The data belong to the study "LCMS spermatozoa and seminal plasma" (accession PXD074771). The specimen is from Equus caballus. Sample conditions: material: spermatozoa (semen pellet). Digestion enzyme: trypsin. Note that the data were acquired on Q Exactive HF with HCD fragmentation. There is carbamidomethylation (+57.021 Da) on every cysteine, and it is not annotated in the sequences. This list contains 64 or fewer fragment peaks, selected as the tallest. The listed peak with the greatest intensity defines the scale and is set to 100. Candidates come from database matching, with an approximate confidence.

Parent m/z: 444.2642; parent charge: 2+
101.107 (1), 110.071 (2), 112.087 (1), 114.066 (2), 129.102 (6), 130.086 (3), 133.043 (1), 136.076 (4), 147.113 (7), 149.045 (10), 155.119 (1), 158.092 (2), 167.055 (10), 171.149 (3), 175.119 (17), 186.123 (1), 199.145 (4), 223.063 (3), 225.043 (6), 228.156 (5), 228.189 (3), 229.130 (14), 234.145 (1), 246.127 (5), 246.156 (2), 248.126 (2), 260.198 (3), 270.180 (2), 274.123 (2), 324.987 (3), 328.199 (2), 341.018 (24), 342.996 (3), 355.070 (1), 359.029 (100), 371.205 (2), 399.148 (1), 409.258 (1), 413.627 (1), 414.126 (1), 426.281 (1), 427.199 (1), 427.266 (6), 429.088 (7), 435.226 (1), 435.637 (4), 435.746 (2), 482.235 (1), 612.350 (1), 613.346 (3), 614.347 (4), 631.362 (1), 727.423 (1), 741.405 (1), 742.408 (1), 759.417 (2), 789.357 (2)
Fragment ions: a1 (101.107); y1-18 (129.102); y1-17 (130.086); y1 (147.113); y2 (260.198); b6^2 (371.205); parent-17^2 (435.746); y5-18 (613.346); y5-17 (614.347); y5 (631.362); b6 (741.405); y6-17 (742.408); y6 (759.417)
Proposed peptide: KQEELLK
Confidence: highly likely
PTMs: none; Elemental formula: C39H70N10O13; Error: +1.6 ppm; Intensity explained: 12%; Measured neutral mass: 886.514 Da